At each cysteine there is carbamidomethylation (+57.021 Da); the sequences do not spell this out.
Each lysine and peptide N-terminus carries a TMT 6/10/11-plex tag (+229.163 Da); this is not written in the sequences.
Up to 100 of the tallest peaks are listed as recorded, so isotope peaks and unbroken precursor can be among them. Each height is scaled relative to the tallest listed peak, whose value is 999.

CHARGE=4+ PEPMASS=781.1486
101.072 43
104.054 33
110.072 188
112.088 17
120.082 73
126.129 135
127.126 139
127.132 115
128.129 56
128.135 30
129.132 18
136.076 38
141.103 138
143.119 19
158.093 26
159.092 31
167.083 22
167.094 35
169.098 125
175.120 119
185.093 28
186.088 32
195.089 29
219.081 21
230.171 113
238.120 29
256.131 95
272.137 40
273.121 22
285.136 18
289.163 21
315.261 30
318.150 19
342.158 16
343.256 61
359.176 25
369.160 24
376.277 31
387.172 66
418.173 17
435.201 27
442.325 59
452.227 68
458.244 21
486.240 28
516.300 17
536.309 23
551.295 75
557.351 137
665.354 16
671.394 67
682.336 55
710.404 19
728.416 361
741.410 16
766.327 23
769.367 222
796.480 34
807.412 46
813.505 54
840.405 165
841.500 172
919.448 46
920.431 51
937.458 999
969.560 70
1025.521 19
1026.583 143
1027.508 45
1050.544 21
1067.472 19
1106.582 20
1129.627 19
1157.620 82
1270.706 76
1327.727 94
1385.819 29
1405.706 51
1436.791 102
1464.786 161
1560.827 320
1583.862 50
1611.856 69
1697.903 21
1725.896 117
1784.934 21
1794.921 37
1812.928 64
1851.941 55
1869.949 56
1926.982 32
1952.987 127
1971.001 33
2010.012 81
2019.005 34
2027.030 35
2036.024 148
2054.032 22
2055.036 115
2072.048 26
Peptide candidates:
* LVDNGIQGMLGHFNSGTTIPASMVYNR (0.99)
Calculated mass: 3120.5688 Da; Cleavages seen: 26 of 26; Precursor neutral mass: 3120.565 Da
Labelled peaks:
mz,ion
175.120,y1
289.163,y2
452.227,y3
551.295,y4
682.336,y5
769.367,y6
840.405,y7
937.458,y8
1050.544,y9
343.256,b1
442.325,b2
557.351,b3
671.394,b4
728.416,b5
841.500,b6
969.560,b7
1026.583,b8
1157.620,b9
1270.706,b10
1327.727,b11
1464.786,b12
1611.856,b13
1725.896,b14
1812.928,b15
1869.949,b16
1971.001,b17
2072.048,b18
158.093,y1-NH3
272.137,y2-NH3
435.201,y3-NH3
919.448,y8-H2O
920.431,y8-NH3
710.404,b5-H2O
1794.921,b15-H2O
1851.941,b16-H2O
1952.987,b17-H2O
2054.032,b18-H2O
2055.036,b18-NH3
315.261,a1
813.505,a6
1129.627,a9
1436.791,a12
1583.862,a13
1697.903,a14
1784.934,a15
141.103,int PA-CO
167.094,int GH-CO
169.098,int PA
186.088,int QG
195.089,int GH
219.081,int SM
238.120,int PAS-H2O
256.131,int PAS
285.136,int HF
318.150,int SMV
342.158,int GHF
359.176,int GMLG
387.172,int PASM
486.240,int PASMV
101.072,imm. Q
104.054,imm. M
110.072,imm. H
112.088,imm. R-NH3
120.082,imm. F
136.076,imm. Y
230.171,tag ion
126.129,reporter ion
127.126,reporter ion
127.132,reporter ion
128.129,reporter ion
128.135,reporter ion
129.132,reporter ion

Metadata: Species: Cupriavidus necator H16. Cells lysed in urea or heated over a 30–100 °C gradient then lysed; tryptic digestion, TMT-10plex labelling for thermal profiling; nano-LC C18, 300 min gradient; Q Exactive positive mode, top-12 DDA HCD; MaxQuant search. Sample details: strain: H16; material: cells. Enzymatic digestion was performed using trypsin. Measured on Q Exactive. These are deconvoluted peaks, so an ion of higher charge, the precursor included, can appear at its 1+ m/z.